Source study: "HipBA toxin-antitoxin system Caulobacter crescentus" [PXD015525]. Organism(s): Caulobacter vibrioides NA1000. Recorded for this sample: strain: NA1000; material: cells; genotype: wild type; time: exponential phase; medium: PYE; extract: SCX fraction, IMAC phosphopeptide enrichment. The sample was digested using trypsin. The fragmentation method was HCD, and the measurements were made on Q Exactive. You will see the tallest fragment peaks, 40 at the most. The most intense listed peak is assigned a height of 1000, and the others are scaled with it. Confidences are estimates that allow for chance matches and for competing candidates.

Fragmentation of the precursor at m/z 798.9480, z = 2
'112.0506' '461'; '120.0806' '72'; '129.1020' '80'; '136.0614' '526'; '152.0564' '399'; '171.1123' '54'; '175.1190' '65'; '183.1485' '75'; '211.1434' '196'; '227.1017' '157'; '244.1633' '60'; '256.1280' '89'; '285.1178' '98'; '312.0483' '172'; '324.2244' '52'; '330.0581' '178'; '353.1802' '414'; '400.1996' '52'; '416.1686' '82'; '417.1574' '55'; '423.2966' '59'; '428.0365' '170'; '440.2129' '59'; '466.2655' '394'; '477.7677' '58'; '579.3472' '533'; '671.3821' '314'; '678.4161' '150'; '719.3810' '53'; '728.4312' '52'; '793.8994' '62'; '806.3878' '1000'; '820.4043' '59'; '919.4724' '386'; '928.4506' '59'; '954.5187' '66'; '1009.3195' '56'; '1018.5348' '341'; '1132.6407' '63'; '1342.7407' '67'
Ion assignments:
y1+ +R 175.1190
y8+ 806.3878
y9+ +L 919.4724
y10+ +V 1018.5348
y13++ +PLI 671.3821
b2+ +[Formyl]-NL 256.1280
b3+ +P 353.1802
b4+ +L 466.2655
b5+ +I 579.3472
b6+ +V 678.4161
internal LP-CO 183.1485
internal LP 211.1434
internal PE 227.1017
internal LPL 324.2244
internal PLIV 423.2966
Ranked matches:
#1 [Formyl]-NLPLIVLPHGGPEGR [0.85]
Modified residues: formylation on the N-terminus
Chemical formula: C72H117N21O20
Theoretical neutral mass: 1595.8784 Da
Mass error: +1.9 ppm
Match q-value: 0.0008
Taxon: Caulobacter vibrioides
Order not fixed by the main ion series: N1-L2, P8-G14